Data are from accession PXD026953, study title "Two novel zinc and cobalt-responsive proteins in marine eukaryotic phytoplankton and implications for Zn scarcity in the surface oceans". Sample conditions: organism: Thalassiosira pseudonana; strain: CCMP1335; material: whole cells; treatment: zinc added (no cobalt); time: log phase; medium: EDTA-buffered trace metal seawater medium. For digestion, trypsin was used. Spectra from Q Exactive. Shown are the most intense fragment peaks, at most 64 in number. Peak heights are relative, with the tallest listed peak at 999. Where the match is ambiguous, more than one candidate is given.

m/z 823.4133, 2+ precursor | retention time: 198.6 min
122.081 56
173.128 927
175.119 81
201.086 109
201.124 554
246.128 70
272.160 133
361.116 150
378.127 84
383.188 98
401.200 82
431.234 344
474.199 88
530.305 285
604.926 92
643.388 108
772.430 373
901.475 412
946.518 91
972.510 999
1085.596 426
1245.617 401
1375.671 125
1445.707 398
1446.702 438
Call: TVAEC[+57.0215]LAEELVNAAR (confidence 99%)
Elemental formula: C68H116N20O25S
Monoisotopic mass: 1644.8141 Da
Error: -1.3 ppm
Share of listed intensity explained: 93%
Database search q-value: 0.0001
Residues whose order the peaks leave open: T1-V2, N12-A14
Fragment ions: 972.510 is y9, 173.128 is a2, 201.124 is b2, 1446.702 is y13 13C, 1085.596 is y10, 901.475 is y8, 1245.617 is y11, 1445.707 is y13, 772.430 is y7, 431.234 is y4, 530.305 is y5, 361.116 is int. AEC[+57.0215], 272.160 is b3, 201.086 is int. AE, 643.388 is y6, 383.188 is b4-H2O, 474.199 is int. AEC[+57.0215]L, 401.200 is b4, 175.119 is y1